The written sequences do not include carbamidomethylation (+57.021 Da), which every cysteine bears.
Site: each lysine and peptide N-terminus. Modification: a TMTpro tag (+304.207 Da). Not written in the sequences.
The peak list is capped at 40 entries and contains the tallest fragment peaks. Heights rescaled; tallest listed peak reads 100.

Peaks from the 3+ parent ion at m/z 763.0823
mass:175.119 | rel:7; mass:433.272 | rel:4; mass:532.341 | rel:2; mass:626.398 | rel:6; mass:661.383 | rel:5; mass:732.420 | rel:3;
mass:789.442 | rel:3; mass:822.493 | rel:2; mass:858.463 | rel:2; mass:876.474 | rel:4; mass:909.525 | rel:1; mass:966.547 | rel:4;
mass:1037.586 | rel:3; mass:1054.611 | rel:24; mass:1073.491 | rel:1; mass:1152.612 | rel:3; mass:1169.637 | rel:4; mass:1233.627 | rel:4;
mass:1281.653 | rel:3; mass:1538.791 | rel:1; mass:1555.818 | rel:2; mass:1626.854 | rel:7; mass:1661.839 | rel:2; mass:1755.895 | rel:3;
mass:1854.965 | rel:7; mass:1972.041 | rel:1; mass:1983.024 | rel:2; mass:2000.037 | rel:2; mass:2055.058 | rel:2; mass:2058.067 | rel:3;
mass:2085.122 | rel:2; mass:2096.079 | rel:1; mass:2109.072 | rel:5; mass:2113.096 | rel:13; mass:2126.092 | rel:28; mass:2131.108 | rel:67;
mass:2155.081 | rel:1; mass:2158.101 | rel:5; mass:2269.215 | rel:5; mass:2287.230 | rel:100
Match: QVEAGSLEDAGSGRPQLLR
Estimated confidence: 99%
Mods: only the fixed ones
Theoretical neutral mass: 2286.2253 Da
Precursor error: -0.1 ppm
Intensity explained: 62%
Protein match: KN motif and ankyrin repeat domains 4 (Kank4, D4A6X3)
Neutral mass: 2286.225 Da
Residues the ladder does not order: L7-E8, A10-R14, P15-L17
Peak identities: 175.119 y1+ | 626.398 y5+ | 1054.611 y10+ | 1169.637 y11+ | 1555.818 y15+ | 1626.854 y16+ | 1755.895 y17+ | 1854.965 y18+ | 433.272 b1+ | 532.341 b2+ | 661.383 b3+ | 732.420 b4+ | 789.442 b5+ | 876.474 b6+ | 1233.627 b9+ | 1661.839 b14+ | 2000.037 b17+ | 822.493 y7-NH3+ | 909.525 y8-NH3+ | 966.547 y9-NH3+ | 1037.586 y10-NH3+ | 1152.612 y11-NH3+ | 1281.653 y12-NH3+ | 1538.791 y15-NH3+ | 858.463 b6-H2O+ | 1983.024 b17-NH3+ | 2096.079 b18-NH3+ | 1972.041 a17+ | 2287.230 precursor+

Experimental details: Derived from Rattus norvegicus. Conditions of this sample: material: hippocampus; time: young adult (8 weeks old at start); tmt mix: ethanol gavage and water gavage rats; fraction: 17. Proteins were cut into peptides with trypsin. Instrument | Q Exactive HF.